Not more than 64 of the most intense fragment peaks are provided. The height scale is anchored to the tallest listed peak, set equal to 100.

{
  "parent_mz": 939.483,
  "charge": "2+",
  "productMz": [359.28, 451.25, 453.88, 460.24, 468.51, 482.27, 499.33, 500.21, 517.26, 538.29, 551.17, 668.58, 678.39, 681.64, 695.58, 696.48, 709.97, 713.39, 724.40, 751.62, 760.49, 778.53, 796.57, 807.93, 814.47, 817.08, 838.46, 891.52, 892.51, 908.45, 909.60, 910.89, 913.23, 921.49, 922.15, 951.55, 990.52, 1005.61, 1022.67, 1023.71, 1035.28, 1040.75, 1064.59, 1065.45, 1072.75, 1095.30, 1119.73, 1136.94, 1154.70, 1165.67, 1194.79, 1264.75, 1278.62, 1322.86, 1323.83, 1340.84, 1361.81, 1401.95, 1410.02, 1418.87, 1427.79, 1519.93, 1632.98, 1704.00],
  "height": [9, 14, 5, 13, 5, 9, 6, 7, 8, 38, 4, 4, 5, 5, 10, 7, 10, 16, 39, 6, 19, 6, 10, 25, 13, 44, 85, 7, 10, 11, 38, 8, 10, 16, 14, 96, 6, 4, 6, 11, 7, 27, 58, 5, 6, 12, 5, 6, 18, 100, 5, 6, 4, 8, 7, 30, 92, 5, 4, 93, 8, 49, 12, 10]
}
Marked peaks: [(451.25, "y3 +FER"), (538.29, "y4 +S"), (724.40, "y5 +W"), (838.46, "y6 +N"), (951.55, "y7 +L"), (1064.59, "y8 +I"), (1165.67, "y9 +T"), (1264.75, "y10 +V"), (1361.81, "y11 +P"), (681.64, "y11^2"), (1418.87, "y12 +G"), (709.97, "y12^2"), (1519.93, "y13 +T"), (760.49, "y13^2"), (1632.98, "y14 +L"), (817.08, "y14^2"), (359.28, "b3 +(+57.02)-GML"), (460.24, "b4 +T"), (517.26, "b5 +G"), (713.39, "b7 +PV"), (814.47, "b8 +T"), (1040.75, "b10 +IL"), (1154.70, "b11 +N"), (1340.84, "b12 +W"), (1427.79, "b13 +S"), (1704.00, "b15 +FE"), (751.62, "y13-18^2"), (499.33, "b5-18"), (796.57, "b8-18"), (909.60, "b9-18"), (1022.67, "b10-18"), (1322.86, "b12-18"), (1065.45, "y8 iso1")]
Ranked matches:
1. (+57.02)-GMLTGPVTILNWSFER (0.50)
2. GM(+57.02)LTGPVTILNWSFER (0.15)
Observed mass: 1876.951 Da

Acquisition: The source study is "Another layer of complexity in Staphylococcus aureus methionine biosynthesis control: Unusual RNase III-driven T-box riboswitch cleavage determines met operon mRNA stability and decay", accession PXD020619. The sample derives from Staphylococcus aureus subsp. aureus str. Newman. The sample: strain: Newman; material: cells; medium: chemically defined medium without methionine; treatment: methionine addition after methionine deprivation; dose: 10 mM methionine. The protease here was trypsin. Expect fragment mass errors of up to 0.5 m/z.